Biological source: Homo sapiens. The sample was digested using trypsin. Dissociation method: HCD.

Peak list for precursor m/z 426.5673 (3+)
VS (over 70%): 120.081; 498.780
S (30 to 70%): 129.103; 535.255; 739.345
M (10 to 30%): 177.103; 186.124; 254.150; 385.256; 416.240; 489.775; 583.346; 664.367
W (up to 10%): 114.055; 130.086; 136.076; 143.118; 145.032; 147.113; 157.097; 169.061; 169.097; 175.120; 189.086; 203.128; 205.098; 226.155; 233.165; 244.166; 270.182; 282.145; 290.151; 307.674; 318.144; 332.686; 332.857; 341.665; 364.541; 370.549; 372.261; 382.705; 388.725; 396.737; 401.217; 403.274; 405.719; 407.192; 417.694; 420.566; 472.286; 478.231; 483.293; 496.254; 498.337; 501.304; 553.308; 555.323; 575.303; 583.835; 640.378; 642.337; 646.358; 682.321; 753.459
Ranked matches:
1) [Gln->pyro-Glu]-QGIFGKYEKPK | 99%
Mods: cyclisation to pyroglutamate on the N-terminus
Chemical formula: C61H92N14O16
Monoisotopic mass: 1276.6816 Da
Error: -1.2 ppm
Bond coverage: 9 of 10
Protein: Echinoderm microtubule-associated protein-like 4 (EML4, Q9HC35)
Residues: 447-457
Species: Homo sapiens
Residues the ladder does not order: F4-G5
Matched peaks: 120.081 Imm-F, 129.103 y_1-H2O, 130.086 y_1-NH3, 136.076 Imm-Y, 147.113 y_1, 169.061 b_2, 177.103 int. FG-CO, 186.124 int. GK, 205.098 int. FG, 226.155 y_2-H2O, 244.166 y_2, 254.150 a_3, 282.145 b_3, 307.674 b_6^2+, 332.686 y_5^2+, 332.857 y_8^3+, 370.549 y_9^3+, 372.261 y_3, 396.737 y_6^2+, 416.240 y_7-H2O^2+, 420.566 prec-H2O^3+, 478.231 int. GKYE, 483.293 y_4-H2O, 489.775 y_8-H2O^2+, 496.254 int. FGKY, 498.780 y_8^2+, 501.304 y_4, 555.323 y_9^2+, 583.835 y_10^2+, 646.358 y_5-H2O, 664.367 y_5